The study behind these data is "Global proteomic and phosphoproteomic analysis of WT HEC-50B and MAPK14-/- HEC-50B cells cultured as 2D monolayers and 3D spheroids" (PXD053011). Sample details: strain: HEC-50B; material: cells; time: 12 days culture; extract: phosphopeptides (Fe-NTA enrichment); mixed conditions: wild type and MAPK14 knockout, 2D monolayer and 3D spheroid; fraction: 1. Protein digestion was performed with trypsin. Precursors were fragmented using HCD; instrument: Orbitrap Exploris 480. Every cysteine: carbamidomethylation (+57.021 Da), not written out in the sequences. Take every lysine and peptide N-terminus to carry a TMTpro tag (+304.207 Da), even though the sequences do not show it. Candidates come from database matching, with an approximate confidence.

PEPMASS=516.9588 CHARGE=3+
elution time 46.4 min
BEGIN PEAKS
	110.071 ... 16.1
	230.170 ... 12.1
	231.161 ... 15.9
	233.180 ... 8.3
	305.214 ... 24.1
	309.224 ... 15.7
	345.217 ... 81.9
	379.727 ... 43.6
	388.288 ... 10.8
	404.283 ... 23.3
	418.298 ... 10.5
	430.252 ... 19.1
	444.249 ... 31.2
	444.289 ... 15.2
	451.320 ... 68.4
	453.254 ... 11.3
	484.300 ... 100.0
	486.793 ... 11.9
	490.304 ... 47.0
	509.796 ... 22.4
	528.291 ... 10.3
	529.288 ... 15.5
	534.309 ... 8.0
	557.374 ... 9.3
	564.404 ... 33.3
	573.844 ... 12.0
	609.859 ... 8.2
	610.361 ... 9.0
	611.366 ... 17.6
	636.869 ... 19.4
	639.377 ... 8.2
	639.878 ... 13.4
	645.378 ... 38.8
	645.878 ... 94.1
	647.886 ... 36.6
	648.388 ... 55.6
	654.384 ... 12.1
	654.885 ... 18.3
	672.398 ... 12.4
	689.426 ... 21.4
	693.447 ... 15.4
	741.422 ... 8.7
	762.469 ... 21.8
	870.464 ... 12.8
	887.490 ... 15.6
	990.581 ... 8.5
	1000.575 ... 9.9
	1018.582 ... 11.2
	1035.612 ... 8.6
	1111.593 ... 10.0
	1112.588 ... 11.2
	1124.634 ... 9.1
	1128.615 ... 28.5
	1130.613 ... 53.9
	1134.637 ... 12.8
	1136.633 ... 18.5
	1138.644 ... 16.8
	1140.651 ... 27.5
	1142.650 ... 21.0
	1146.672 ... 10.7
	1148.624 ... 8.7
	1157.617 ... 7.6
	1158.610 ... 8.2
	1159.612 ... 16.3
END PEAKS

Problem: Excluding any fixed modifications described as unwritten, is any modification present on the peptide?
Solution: Yes, phosphorylation on S4.

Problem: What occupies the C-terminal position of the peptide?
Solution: It is lysine (K).

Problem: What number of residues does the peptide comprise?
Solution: It has 7 residues.

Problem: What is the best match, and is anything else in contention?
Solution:
- RLDS(+79.97)ELK, 99%

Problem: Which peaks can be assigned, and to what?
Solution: 451.320: y(1) | 564.404: y(2) | 693.447: y(3) | 231.161: b(1) 2+ | 689.426: b(3) | 345.217: b(3) 2+ | 762.469: y(4)-H3PO4 | 990.581: y(6)-H3PO4 | 557.374: b(2)-NH3 | 672.398: b(3)-NH3 | 379.727: b(4)-H3PO4 2+ | 887.490: b(5)-H3PO4 | 444.249: b(5)-H3PO4 2+ | 1000.575: b(6)-H3PO4 | 484.300: p-H3PO4 3+ | 305.214: tag ion